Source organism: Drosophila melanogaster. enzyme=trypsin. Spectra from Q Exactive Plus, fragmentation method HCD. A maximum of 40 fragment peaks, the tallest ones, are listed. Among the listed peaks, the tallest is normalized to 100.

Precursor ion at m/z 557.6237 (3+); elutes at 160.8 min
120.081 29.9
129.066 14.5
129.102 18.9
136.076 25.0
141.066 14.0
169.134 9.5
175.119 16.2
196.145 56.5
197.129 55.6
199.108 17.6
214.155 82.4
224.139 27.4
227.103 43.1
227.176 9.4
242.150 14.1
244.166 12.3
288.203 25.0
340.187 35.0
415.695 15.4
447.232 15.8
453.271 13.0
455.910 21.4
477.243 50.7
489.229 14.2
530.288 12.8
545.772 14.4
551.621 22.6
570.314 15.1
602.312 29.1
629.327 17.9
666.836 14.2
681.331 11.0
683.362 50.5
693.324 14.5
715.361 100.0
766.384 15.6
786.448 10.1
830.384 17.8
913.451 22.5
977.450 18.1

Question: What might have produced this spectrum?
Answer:
1) QLPELLFHM(ox)EELR (99%)

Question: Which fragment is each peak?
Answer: 120.08 (imm F), 175.12 (y1), 199.11 (int. PE-CO), 214.16 (a2), 224.14 (b2-H2O), 227.10 (int. PE), 227.18 (int. LL), 242.15 (b2), 288.20 (y2), 340.19 (int. LPE), 415.70 (y6++), 453.27 (int. LPEL), 477.24 (y11+++), 489.23 (y7++), 545.77 (y8++), 551.62 (prec-H2O+++), 570.31 (y9-CH4SO++), 602.31 (y9++), 629.33 (y5-CH4SO), 666.84 (y10++), 683.36 (y11-CH4SO++), 693.32 (y5), 715.36 (y11++), 766.38 (y6-CH4SO), 830.38 (y6), 913.45 (y7-CH4SO), 977.45 (y7)